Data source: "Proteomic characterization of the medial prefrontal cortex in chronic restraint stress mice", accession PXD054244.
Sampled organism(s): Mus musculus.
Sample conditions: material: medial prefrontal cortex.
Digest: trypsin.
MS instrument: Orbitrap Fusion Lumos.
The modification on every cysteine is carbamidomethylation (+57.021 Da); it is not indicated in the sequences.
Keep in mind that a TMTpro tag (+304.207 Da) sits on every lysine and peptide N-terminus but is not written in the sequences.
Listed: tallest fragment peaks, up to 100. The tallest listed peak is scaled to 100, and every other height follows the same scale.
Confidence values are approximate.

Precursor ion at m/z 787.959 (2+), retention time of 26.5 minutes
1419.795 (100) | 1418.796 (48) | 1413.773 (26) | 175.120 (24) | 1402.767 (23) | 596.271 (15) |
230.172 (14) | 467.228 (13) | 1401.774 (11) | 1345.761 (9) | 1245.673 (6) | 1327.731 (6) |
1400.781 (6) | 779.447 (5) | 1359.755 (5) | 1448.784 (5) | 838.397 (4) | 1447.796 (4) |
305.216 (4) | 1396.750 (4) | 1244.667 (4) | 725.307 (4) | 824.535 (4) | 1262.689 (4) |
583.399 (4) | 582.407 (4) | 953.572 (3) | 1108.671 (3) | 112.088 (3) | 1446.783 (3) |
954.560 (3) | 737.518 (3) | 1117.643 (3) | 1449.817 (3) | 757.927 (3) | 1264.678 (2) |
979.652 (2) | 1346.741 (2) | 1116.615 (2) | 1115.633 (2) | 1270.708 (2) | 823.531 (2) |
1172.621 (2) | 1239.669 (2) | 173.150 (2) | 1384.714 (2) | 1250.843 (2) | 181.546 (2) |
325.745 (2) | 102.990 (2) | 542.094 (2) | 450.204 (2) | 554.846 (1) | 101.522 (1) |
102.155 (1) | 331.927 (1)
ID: KLEEYER
Estimated confidence: 99%
Modifications: only the fixed ones
Elemental formula: C58[13C]14H117N13[15N]4O21
Theoretical neutral mass: 1573.8961 Da
Cleavages seen: 5 of 6
Protein: Ras/Rap GTPase-activating protein SynGAP (Syngap1, F6SEU4)
Organism: Mus musculus
Observed mass: 1573.903 Da
Order not fixed by the main ion series: Y5-E6
Assignments: y1+ = 175.120; y4+ = 596.271; y3+ = 467.228; b6+ = 1400.781; precursor-NH3++ = 779.447; y6+ = 838.397; whole tag = 305.216; y5+ = 725.307; b4+ = 1108.671; immonium R-NH3 = 112.088; b1+ = 737.518; b3+ = 979.652; y3-NH3+ = 450.204; b4++ = 554.846